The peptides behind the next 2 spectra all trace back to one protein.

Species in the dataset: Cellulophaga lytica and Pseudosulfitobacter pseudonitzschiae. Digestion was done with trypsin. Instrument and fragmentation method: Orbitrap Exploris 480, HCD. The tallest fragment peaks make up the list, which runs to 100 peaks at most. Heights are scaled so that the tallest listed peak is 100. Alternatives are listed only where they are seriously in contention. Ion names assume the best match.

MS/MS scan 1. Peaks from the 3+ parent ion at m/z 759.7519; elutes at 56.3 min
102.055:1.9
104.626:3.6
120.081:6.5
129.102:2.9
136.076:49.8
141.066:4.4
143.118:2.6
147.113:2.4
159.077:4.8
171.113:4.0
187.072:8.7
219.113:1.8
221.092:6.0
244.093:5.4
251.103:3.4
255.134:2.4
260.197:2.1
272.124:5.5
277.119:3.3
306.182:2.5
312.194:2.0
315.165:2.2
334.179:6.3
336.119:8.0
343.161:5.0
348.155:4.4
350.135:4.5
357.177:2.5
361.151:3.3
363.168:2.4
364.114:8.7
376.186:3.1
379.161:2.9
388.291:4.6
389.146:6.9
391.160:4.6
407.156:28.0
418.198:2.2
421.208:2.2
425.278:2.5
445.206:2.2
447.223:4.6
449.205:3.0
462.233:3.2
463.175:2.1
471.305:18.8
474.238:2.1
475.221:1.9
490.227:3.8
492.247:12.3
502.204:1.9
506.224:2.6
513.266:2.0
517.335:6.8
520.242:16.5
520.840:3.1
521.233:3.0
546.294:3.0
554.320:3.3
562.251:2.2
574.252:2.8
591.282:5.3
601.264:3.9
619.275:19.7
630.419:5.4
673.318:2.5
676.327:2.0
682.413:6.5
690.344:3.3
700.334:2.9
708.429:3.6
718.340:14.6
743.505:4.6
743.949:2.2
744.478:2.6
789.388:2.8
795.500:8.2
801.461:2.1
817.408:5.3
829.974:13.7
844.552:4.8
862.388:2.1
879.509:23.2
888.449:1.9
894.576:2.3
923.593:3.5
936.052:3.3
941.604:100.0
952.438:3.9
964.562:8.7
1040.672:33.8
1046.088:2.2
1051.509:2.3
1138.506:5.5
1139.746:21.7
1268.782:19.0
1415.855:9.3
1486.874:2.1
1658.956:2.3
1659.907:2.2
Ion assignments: 147.113 -> y1 +K; 260.197 -> y2 +L; 388.291 -> y3 +K; 517.335 -> y4 +E; 630.419 -> y5 +I; 743.505 -> y6 +L; 844.552 -> y7 +T; 941.604 -> y8 +P; 471.305 -> y8++; 1040.672 -> y9 +V; 520.840 -> y9++; 1139.746 -> y10 +V; 1268.782 -> y11 +E; 1415.855 -> y12 +F; 708.429 -> y12++; 743.949 -> y13++ +A; 801.461 -> y14++ +D; 829.974 -> y15++ +G; 879.509 -> y16++ +V; 936.052 -> y17++ +I; 964.562 -> y18++ +G; 1046.088 -> y19++ +Y; 187.072 -> b2 +AD; 350.135 -> b3 +Y; 407.156 -> b4 +G; 520.242 -> b5 +I; 676.327 -> b7 +VG; 862.388 -> b9 +DA; 1138.506 -> b11 +FE; 129.102 -> y1-H2O; 923.593 -> y8-H2O; 389.146 -> b4-H2O; 159.077 -> a2; 379.161 -> a4; 492.247 -> a5; 143.118 -> internal GI-CO; 171.113 -> internal GI; 219.113 -> internal AF; 221.092 -> internal YG; 244.093 -> internal GDA; 272.124 -> internal VGD; 277.119 -> internal FE; 312.194 -> internal PTL; 334.179 -> internal YGI; 336.119 -> internal DYG; 343.161 -> internal VGDA; 348.155 -> internal AFE; 376.186 -> internal FEV; 391.160 -> internal GDAF; 425.278 -> internal PTLI; 447.223 -> internal AFEV; 449.205 -> internal DYGI; 554.320 -> internal PTLIE; 682.413 -> internal PTLIEK; 102.055 -> Imm-E; 120.081 -> Imm-F; 136.076 -> Imm-Y
Possible identities: {"ADYGIVGDAFEVVPTLIEKLK": "99%"}

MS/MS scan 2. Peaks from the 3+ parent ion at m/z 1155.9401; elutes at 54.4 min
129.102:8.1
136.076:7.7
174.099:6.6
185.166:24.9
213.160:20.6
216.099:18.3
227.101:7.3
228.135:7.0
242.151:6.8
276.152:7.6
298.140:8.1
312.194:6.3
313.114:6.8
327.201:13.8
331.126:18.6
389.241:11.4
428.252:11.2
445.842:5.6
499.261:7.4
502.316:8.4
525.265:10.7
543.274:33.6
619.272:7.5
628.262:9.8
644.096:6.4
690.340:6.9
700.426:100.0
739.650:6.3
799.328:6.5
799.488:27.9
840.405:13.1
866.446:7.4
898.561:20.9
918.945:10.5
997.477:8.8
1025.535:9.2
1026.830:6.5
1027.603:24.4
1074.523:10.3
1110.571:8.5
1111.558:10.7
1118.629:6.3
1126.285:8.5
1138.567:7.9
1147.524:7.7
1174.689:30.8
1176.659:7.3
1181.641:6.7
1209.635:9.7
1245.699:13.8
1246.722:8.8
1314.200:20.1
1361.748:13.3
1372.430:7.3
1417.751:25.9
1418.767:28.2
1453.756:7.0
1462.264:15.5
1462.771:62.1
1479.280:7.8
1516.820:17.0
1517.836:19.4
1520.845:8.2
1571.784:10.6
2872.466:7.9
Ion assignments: 276.152 -> y2 +EK; 389.241 -> y3 +I; 502.316 -> y4 +L; 700.426 -> y6 +PT; 799.488 -> y7 +V; 898.561 -> y8 +V; 1027.603 -> y9 +E; 1174.689 -> y10 +F; 1245.699 -> y11 +A; 1417.751 -> y13 +GD; 1516.820 -> y14 +V; 1462.264 -> y27++; 213.160 -> b2 +VI; 327.201 -> b3 +N; 428.252 -> b4 +T; 543.274 -> b5 +D; 840.405 -> b8 +PEA; 918.945 -> b17++; 129.102 -> y1-H2O; 1453.756 -> y27-NH3++; 525.265 -> b5-H2O; 185.166 -> a2; 216.099 -> internal NT; 227.101 -> internal PE; 228.135 -> internal IN; 298.140 -> internal PEA; 313.114 -> internal NTD-H2O; 331.126 -> internal NTD; 136.076 -> Imm-Y; 1418.767 -> y13 13C; 1517.836 -> y14 13C
Possible identities: {"VINTDPEAPFFKAADYGIVGDAFEVVPTLIEK": "99%"}

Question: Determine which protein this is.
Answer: Electron transfer flavoprotein alpha subunit (Celly_1954, F0RD75, Cellulophaga lytica).

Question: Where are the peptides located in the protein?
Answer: VINTDPEAPFFKAADYGIVGDAFEVVPTLIEK (282-313), ADYGIVGDAFEVVPTLIEKLK (295-315).

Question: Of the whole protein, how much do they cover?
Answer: 11% (34 of 322 residues).